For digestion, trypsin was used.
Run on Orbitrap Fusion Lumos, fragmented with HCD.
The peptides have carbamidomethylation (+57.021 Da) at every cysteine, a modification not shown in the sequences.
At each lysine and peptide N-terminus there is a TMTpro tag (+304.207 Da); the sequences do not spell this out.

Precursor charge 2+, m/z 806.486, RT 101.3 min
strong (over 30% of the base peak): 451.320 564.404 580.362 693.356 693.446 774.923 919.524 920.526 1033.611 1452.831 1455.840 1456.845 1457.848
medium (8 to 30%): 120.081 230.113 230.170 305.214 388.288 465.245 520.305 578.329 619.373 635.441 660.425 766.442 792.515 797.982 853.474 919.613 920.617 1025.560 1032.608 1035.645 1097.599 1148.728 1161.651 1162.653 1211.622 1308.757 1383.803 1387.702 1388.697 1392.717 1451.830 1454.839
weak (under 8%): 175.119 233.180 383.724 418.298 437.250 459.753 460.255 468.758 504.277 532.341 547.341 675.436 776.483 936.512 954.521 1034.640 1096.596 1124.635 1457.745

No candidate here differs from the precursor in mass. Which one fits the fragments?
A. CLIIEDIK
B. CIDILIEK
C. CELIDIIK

Answer: B (CIDILIEK). Matched b and y fragment ions: 6 for A, 11 for B and 5 for C.

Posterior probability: 0.99
Peak labels:
  451.320 y(1)
  580.362 y(2)
  693.446 y(3)
  919.613 y(5)
  1034.640 y(6)
  465.245 b(1)
  578.329 b(2)
  693.356 b(3)
  919.524 b(5)
  1032.608 b(6)
  1161.651 b(7)
  675.436 y(3)-H2O
  437.250 a(1)
  305.214 intact tag
Likely interfering peptide: SQVFSTAADGQTQVEIK, 3+, precursor 806.44. Ions: b(2) 520.305, y(2) 564.404, b(3) 619.373, b(4) 766.442, y(4) 792.515, b(5) 853.474, b(6) 954.521, b(7) 1025.560, b(8) 1096.596, b(9) 1211.622